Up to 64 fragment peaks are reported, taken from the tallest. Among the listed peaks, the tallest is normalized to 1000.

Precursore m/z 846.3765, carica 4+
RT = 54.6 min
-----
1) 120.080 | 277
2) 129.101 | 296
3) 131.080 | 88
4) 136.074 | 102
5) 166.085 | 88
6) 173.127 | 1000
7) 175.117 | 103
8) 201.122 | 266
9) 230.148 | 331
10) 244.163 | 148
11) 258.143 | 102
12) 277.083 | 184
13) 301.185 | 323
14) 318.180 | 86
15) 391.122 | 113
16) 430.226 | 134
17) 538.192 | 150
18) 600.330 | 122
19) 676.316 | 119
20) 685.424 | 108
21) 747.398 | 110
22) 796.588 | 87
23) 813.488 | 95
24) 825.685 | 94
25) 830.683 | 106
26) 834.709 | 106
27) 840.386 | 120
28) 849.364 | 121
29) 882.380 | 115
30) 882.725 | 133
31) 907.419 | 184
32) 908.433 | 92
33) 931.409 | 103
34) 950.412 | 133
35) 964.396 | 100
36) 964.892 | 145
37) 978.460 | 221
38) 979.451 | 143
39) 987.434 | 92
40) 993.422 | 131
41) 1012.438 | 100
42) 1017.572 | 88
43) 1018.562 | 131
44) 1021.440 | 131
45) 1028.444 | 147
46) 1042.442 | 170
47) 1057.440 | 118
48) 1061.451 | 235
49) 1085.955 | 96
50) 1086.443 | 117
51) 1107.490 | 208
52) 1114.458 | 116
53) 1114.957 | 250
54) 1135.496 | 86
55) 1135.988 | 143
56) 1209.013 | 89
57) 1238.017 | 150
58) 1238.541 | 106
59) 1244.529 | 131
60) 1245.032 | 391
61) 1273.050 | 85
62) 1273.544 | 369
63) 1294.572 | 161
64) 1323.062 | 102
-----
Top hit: TVM[Oxidation]ENFVAFVDK[Carboxymethyl]C[Carbamidomethyl]C[Carbamidomethyl]AADDKEAC[Carbamidomethyl]FAVEGPK
Chance of being right: 55%
Runners-up: -
What each peak is:
- immonium F, 120.080
- y1-H2O, 129.101
- a2, 173.127
- b2, 201.122
- int. KE-CO, 230.148
- y2, 244.163
- int. KE, 258.143
- int. M[Oxidation]E, 277.083
- y3, 301.185
- int. FVA, 318.180
- int. M[Oxidation]EN, 391.122
- y4, 430.226
- int. M[Oxidation]ENF, 538.192
- y6, 600.330
- y7, 747.398
- y21+++, 825.685
- y22+++, 849.364
- y23+++, 882.380
- y8, 907.419
- y24+++, 931.409
- y17++, 964.396
- y17++ iso1, 964.892
- y9, 978.460
- y26+++, 1012.438
- y18++, 1057.440
- y27+++, 1061.451
- y19++, 1114.957
- y21++, 1238.017
- y22++, 1273.544

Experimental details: The sample was prepared from Mus musculus. Conditions of this sample: material: keratinocytes; genotype: Cre-inducible TurboID-MAP3K1 transgenic. Digestion: trypsin. Recorded with HCD fragmentation (instrument: Orbitrap Eclipse).